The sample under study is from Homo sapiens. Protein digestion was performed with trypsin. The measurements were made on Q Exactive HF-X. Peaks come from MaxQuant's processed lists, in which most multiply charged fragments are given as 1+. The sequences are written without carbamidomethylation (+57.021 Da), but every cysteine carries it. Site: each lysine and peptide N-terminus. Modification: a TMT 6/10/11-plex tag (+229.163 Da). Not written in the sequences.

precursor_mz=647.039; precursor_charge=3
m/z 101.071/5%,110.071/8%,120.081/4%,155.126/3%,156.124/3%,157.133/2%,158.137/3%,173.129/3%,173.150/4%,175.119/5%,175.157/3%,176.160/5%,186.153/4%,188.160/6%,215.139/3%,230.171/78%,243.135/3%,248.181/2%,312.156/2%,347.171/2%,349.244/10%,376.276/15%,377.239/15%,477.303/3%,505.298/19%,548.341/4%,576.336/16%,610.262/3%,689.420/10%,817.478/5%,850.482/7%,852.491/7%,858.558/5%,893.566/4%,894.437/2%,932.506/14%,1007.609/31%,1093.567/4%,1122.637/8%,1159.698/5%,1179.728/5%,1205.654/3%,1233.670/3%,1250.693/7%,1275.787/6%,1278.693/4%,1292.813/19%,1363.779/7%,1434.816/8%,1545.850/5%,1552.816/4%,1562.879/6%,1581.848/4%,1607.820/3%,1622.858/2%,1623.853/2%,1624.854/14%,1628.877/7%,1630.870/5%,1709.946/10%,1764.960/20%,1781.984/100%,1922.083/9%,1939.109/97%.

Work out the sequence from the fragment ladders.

Converting the precursor at m/z 647.039 (3+) to neutral mass gives 1938.095 Da.

y series, read from the C-terminus, beginning at water plus a proton (19.018):
y1 376.276: +357.258 = K(+229.16)
y3 893.566: +517.290 = perhaps C(+57.02) + K(+229.16) (order unknown)
y4 1007.609: +114.043 = N
y5 1122.637: +115.028 = D
y6 1250.693: +128.056 = Q
y7 1363.779: +113.086 = L/I
y8 1434.816: +71.037 = A
y9 1562.879: +128.063 = Q
Beyond the last y ion, up to the whole peptide (MH+): 376.22 = F with the terminal +229.16

b series, read from the N-terminus, starting from a proton (1.007):
b1 377.239: +376.232 = F with the terminal +229.16
b2 505.298: +128.059 = Q
b3 576.336: +71.038 = A
b4 689.420: +113.084 = L/I
b5 817.478: +128.058 = Q
b6 932.506: +115.028 = D

Together the steps give FQALQDN<517.290>K, with each open stretch written as its mass. I and L are not distinguished.

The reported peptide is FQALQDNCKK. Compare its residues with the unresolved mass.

Gap 517.290 -> C[Carbamidomethyl]K[TMT6plex] (517.289)
Peptide mass: 1938.097 Da (calculated).

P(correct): 99%
What each peak is: 101.071: immonium Q | 120.081: immonium F | 230.171: whole tag | 349.244: a1+ | 376.276: y1+ | 377.239: b1+ | 477.303: a2+ | 505.298: b2+ | 548.341: a3+ | 576.336: b3+ | 689.420: b4+ | 817.478: b5+ | 893.566: y3+ | 932.506: b6+ | 1007.609: y4+ | 1122.637: y5+ | 1233.670: y6-NH3+ | 1250.693: y6+ | 1363.779: y7+ | 1434.816: y8+ | 1562.879: y9+ | 1939.109: parent+